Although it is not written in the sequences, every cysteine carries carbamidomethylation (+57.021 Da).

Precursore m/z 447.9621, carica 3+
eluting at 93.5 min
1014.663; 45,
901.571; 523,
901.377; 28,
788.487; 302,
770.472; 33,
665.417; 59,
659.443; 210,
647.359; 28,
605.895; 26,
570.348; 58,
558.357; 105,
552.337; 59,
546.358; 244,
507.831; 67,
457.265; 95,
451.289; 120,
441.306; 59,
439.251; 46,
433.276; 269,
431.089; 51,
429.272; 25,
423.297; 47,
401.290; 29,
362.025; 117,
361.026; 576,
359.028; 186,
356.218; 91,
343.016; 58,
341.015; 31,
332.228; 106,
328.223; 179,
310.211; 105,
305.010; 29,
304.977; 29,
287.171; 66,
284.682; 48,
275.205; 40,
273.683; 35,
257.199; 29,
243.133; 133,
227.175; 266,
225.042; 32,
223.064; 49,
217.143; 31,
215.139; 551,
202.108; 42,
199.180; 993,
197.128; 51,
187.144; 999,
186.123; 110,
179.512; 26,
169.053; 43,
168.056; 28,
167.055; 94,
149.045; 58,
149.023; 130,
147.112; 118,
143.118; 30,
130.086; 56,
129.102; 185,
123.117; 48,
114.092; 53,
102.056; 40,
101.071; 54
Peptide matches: {"LITLLEILTGKK": "99%"}
Theoretical neutral mass: 1340.8643 Da
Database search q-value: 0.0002
Interpreted peaks: internal IT-CO (187.144); a2 (199.180); internal IT (215.139); y8 (901.571); y7 (788.487); y4 (433.276); b2 (227.175); y5 (546.358); y6 (659.443); y1-H2O (129.102); b3 (328.223); internal LE (243.133); y8^2+ (451.289); y1 (147.112); internal GK (186.123); y3 (332.228); y10^2+ (558.357); b3-H2O (310.211); internal TLLE (457.265); internal LLE (356.218); y9^2+ (507.831); internal TGK (287.171); b4 (441.306); b6-H2O (665.417); y1-NH3 (130.086); internal IT-H2O (197.128); b4-H2O (423.297); y9 (1014.663); y2 (275.205); immonium E (102.056); y5^2+ (273.683); y7-H2O (770.472); y4^2+ (217.143); y2-H2O (257.199); y11-H2O^2+ (605.895)

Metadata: Digestion: trypsin. Data were collected with HCD fragmentation on Q Exactive HF-X.